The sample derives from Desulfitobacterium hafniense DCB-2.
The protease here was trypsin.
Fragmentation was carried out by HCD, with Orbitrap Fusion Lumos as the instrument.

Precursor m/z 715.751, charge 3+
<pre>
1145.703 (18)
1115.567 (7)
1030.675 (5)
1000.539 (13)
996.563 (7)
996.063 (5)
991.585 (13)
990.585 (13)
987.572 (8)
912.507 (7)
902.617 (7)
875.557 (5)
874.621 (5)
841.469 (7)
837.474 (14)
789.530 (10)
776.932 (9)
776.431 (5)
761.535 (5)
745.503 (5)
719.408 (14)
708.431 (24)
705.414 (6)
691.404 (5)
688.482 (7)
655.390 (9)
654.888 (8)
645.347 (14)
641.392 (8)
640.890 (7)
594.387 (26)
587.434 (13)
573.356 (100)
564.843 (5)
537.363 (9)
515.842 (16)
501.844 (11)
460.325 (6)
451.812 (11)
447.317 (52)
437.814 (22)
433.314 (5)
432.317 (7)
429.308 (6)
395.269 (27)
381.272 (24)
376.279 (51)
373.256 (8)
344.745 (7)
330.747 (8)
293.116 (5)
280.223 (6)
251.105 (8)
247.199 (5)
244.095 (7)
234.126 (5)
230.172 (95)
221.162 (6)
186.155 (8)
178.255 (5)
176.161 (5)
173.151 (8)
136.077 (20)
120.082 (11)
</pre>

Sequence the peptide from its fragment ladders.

Precursor: m/z 715.751; charge: 3+; neutral mass: 2144.231 Da.

y series, C-terminal residue first, counted from water plus a proton (19.018):
y1 376.279: +357.261 = K(+229.16)
y2 447.317: +71.038 = A
y3 594.387: +147.070 = F
y4 708.431: +114.044 = N
y5 837.474: +129.043 = E
y6 1000.539: +163.065 = Y
y7 1115.567: +115.028 = D
The whole peptide (MH+) lies 1029.67 above the last y ion, matching a gap, left open

b ladder, starting at 1.007 for a proton, read from the N-terminus:
b1 587.434: +586.427 = K(+229.16) with the terminal +229.16
b2 688.482: +101.048 = T
b3 789.530: +101.048 = T
b4 902.617: +113.087 = L/I
b5 1030.675: +128.058 = Q
b6 1145.703: +115.028 = D

Peptide: (+229.16)-K(+229.16)TTLQDYENFAK(+229.16) | calculated mass: 2144.209 Da. The masses do not tell L from I, so that choice is not read from the ladders.

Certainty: firm, 99%
Peak identities:
573.356 b6++
230.172 tag ion
447.317 y2+
376.279 y1+
395.269 b3++
594.387 y3+
708.431 y4+
136.077 immonium Y
1145.703 b6+
515.842 b5++
719.408 b8++
837.474 y5+
587.434 b1+
1000.539 y6+
451.812 b4++
120.082 immonium F
789.530 b3+
655.390 b7++ M+1
776.932 b9++ M+1
654.888 b7++
244.095 int. QD
344.745 b2++
1115.567 y7+
688.482 b2+
902.617 b4+
429.308 y2-H2O+
874.621 a4+
564.843 b6-NH3++
691.404 y4-NH3+
776.431 b9++
761.535 a3+
1030.675 b5+
293.116 int. YE